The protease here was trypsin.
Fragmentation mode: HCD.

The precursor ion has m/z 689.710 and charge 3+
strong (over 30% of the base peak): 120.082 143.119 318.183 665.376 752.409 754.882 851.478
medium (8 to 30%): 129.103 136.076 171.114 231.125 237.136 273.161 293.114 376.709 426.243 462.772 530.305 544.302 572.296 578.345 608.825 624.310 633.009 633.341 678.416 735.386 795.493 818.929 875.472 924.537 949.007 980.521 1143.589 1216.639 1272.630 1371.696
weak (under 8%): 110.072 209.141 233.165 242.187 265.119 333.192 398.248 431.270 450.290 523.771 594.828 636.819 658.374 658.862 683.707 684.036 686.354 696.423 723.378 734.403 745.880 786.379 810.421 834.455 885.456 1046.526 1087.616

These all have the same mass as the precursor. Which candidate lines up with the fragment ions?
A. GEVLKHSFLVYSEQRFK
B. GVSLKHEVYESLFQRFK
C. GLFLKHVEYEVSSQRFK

Option C.

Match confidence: 99%
Interpreted peaks: imm(H) 110.072, imm(F) 120.082, y1-H2O 129.103, imm(Y) 136.076, a2 143.119, b2 171.114, HV-CO internal 209.141, HV internal 237.136, LK internal 242.187, EY-CO internal 265.119, EY internal 293.114, b3 318.183, y5^2 333.192, y6^2 376.709, b7^2 398.248, y7^2 426.243, b4 431.270, y3 450.290, b8^2 462.772, b9^2 544.302, y9^2 572.296, y4 578.345, b10^2 608.825, y15^3 633.009, y15^3 M+1 633.341, y10^2 636.819, y5 665.376, b6-H2O 678.416, parent-H2O^3 683.707, parent-NH3^3 684.036, y11^2 686.354, b6 696.423, y6-H2O 734.403, y6-NH3 735.386, y12-H2O^2 745.880, y6 752.409, y12^2 754.882, b7 795.493, y13-NH3^2 810.421, y13^2 818.929, y7-NH3 834.455, y7 851.478, y14^2 875.472, b8 924.537, y15^2 949.007, y8 980.521, y9 1143.589, b10 1216.639, y10 1272.630, y11 1371.696